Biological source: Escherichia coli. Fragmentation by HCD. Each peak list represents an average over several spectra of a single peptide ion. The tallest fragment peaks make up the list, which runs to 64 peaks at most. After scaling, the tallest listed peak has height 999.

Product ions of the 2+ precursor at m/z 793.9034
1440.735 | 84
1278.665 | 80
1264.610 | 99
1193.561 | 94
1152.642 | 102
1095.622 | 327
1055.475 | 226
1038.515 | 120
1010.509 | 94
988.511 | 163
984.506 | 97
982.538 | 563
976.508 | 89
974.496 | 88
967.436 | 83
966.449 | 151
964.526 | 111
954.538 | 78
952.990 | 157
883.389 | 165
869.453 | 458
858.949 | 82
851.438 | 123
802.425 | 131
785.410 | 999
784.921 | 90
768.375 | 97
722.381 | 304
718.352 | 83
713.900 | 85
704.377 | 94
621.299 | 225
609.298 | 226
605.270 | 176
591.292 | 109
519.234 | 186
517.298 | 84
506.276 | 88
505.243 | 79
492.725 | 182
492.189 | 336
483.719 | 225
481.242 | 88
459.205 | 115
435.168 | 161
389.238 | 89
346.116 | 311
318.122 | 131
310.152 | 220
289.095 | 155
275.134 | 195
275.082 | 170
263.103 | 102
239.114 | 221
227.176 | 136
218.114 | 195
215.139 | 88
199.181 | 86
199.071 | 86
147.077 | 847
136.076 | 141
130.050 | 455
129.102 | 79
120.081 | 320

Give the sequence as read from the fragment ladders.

Neutral precursor mass: 1585.792 Da, from m/z 793.9034 at charge 2+.

Here is the y series, read from the C-terminus and starting from water plus a proton (19.018):
y1 147.077: +128.059 = Q
y2 218.114: +71.037 = A
y3 275.134: +57.020 = G
y 435.168: +160.034 = possibly C + G (order not shown)
y 492.189: +57.021 = G
y 605.270: +113.081 = L/I
y 718.352: +113.082 = L/I
Step from the final y ion to the whole peptide (MH+): 868.45 = a stretch of undetermined residues

b-ion series, N-terminus onward, starting at 1.007 (a proton):
b 481.242: +480.235 = a stretch of undetermined residues
b 609.298: +128.056 = Q
b 722.381: +113.083 = L/I
b 869.453: +147.072 = F
b 982.538: +113.085 = L/I
b 1095.622: +113.084 = L/I
b 1152.642: +57.020 = G
b 1440.735: +288.093 = a stretch of undetermined residues
From the end of the b ladder to the whole peptide (MH+, less water): 128.05 = Q

Combined: <gap 480.235>QLFLLG<gap 160.034>GAQ. These steps give only the mass of each gap. Leu and Ile weigh the same, so both are written L.

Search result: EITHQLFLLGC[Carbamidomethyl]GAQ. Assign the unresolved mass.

Gap 480.235 -> EITH (480.233)
Gap 160.034 -> C[Carbamidomethyl] (160.031)
The peptide's calculated mass is 1585.792 Da.

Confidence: very strong, 99%
Peak assignments:
147.08	y1 +Q
218.11	y2 +A
275.13	y3 +G
435.17	y4 +C[Carbamidomethyl]
492.19	y5 +G
605.27	y6 +L
718.35	y7 +L
481.24	b4
609.30	b5 +Q
722.38	b6 +L
869.45	b7 +F
982.54	b8 +L
1095.62	b9 +L
1152.64	b10 +G
1440.74	b13 +C[Carbamidomethyl]GA
130.05	y1-NH3
591.29	b5-H2O
704.38	b6-H2O
851.44	b7-H2O
964.53	b8-H2O
215.14	a2
954.54	a8
199.18	internal LL-CO
227.18	internal LL
239.11	internal TH
275.08	internal GC[Carbamidomethyl]G
289.10	internal C[Carbamidomethyl]GA
346.12	internal GC[Carbamidomethyl]GA
120.08	imm. F